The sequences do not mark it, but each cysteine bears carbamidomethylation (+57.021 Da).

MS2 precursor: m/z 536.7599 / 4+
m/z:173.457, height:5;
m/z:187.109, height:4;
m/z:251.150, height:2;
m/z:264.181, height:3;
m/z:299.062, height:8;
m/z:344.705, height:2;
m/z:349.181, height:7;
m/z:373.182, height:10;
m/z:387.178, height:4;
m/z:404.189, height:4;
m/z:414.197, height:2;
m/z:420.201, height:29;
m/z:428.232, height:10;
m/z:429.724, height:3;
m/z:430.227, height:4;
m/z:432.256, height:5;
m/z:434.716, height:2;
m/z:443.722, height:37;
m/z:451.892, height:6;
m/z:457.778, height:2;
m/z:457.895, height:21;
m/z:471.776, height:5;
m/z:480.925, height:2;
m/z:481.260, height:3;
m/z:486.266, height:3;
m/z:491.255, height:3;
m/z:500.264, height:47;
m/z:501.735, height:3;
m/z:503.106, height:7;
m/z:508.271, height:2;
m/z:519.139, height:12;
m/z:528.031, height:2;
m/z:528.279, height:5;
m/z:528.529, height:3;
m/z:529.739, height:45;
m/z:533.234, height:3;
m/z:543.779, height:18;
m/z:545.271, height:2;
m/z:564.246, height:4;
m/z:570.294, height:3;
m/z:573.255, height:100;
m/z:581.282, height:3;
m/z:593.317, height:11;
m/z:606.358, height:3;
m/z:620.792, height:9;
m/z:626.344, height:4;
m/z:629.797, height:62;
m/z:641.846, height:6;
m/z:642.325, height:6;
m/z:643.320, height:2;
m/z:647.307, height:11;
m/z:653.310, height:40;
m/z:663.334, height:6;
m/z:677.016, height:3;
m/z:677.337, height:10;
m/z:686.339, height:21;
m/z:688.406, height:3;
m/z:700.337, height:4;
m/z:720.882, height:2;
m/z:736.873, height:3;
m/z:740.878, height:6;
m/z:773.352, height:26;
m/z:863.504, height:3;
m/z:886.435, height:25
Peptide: SVDKDPMLLSGTHVMEGS(fo)GR
Posterior probability: 35%
Observed mass: 2143.010 Da
Ion assignments:
573.255 y11 2+
629.797 y12 2+
500.264 b9 2+
529.739 y10 2+
653.310 y18 3+
443.722 b8 2+
420.201 y12 3+
773.352 b7
886.435 b8
686.339 y13 2+
457.895 y13 3+
543.779 b10 2+
677.337 y13-H2O 2+
620.792 y12-H2O 2+
740.878 b14 2+
387.178 b7 2+
564.246 y11-H2O 2+
430.227 b4
187.109 b2
404.189 y4
491.255 b9-H2O 2+
533.234 y5
434.716 b8-H2O 2+

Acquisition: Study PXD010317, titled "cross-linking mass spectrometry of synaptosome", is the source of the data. Sample source (organism): Mus musculus. Conditions of this sample: run type: fraction series; strain: C57BL/6; material: cerebellum; extract: synaptosome fraction; treatment: DSSO cross-linking; fraction: SCX fraction 18. Enzyme used for proteolysis: trypsin. Instrument used: LTQ Orbitrap Elite. Fragmentation used: CID.